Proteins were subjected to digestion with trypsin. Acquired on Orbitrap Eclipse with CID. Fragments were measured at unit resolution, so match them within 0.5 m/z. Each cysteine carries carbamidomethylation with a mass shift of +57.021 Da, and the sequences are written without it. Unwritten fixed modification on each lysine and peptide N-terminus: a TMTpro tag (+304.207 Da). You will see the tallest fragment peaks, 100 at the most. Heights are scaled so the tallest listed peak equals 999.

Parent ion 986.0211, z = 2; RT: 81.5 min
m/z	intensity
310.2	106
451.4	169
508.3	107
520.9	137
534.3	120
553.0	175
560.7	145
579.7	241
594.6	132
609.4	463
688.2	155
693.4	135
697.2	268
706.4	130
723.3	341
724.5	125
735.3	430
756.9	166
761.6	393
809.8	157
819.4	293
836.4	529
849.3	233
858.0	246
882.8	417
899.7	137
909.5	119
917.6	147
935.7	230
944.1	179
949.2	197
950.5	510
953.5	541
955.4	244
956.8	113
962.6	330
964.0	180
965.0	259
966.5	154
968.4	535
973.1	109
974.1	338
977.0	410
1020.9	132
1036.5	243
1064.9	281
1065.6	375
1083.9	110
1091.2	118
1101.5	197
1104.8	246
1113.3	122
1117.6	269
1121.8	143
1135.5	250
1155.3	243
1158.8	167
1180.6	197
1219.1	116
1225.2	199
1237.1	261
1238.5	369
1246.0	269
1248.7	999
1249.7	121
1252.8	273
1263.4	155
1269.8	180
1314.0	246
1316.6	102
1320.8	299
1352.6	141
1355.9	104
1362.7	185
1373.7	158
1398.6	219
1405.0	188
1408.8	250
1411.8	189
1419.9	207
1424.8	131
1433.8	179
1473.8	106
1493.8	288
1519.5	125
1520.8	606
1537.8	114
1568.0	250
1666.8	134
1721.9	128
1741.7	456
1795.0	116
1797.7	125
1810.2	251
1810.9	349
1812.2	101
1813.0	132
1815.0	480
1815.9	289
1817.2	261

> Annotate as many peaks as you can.
b(8) at 1248.7, b(11) at 1520.8, y(5) at 836.4, y(3) at 609.4, b(4) at 735.3, prec-H2O++ at 977.0, y(4) at 723.3, y(5)-NH3 at 819.4, b(7) at 1135.5, y(10) at 1408.8, b(6) at 1036.5, y(6) at 935.7, b(9) at 1362.7, y(1) at 451.4, y(6)-H2O at 917.6, y(4)-NH3 at 706.4, y(4) isotope at 724.5, b(8) isotope at 1249.7, y(2)-H2O at 534.3, y(11) at 1537.8

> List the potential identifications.
EEGDS[+27.9949]WVLNGTK (confidence 0.90)

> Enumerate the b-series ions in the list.
b4, b6, b7, b8, b9 and b11.